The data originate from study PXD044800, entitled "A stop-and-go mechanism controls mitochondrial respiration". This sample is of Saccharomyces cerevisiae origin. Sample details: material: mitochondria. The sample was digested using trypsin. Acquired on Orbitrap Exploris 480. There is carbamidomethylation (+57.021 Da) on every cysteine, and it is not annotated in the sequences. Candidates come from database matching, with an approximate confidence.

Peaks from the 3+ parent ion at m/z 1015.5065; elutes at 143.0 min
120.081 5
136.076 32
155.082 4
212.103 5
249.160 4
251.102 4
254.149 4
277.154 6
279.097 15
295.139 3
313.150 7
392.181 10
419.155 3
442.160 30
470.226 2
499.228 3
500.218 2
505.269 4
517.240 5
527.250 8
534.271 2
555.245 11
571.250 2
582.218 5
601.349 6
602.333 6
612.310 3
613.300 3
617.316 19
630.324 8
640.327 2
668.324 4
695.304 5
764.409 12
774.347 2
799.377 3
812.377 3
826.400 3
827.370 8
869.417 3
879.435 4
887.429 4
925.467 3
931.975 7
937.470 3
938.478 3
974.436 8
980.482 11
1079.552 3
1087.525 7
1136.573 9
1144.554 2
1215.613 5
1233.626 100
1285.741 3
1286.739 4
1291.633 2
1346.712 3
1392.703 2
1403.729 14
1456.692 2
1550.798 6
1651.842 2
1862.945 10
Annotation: 120.08 -> imm. F, 136.08 -> imm. Y, 155.08 -> internal PG, 212.10 -> internal PN, 249.16 -> internal YL-CO, 251.10 -> a2, 254.15 -> internal PGV, 277.15 -> internal YL, 279.10 -> b2, 295.14 -> internal PNT-H2O, 313.15 -> internal PNT, 392.18 -> internal DYL, 442.16 -> b3, 470.23 -> internal PGVTD, 505.27 -> internal DYLI, 517.24 -> internal PNTFG, 527.25 -> a4, 555.25 -> b4, 601.35 -> y5, 617.32 -> y11++, 630.32 -> internal PNTFGI, 668.32 -> b5, 764.41 -> y6, 826.40 -> b7, 879.44 -> y7, 925.47 -> b8, 931.98 -> y17++, 980.48 -> y8, 1079.55 -> y9, 1136.57 -> y10, 1215.61 -> y11-H2O, 1233.63 -> y11, 1346.71 -> y12, 1403.73 -> y13, 1550.80 -> y14, 1651.84 -> y15, 1862.95 -> y17
Match: YDYLISAVGAEPNTFGIPGVTDYGHFLK
Posterior probability: 99%
PTMs: none | Calculated monoisotopic mass: 3043.4967 Da | Precursor error: +0.3 ppm | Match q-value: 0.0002 | Organism: Saccharomyces cerevisiae | Neutral mass: 3043.498 Da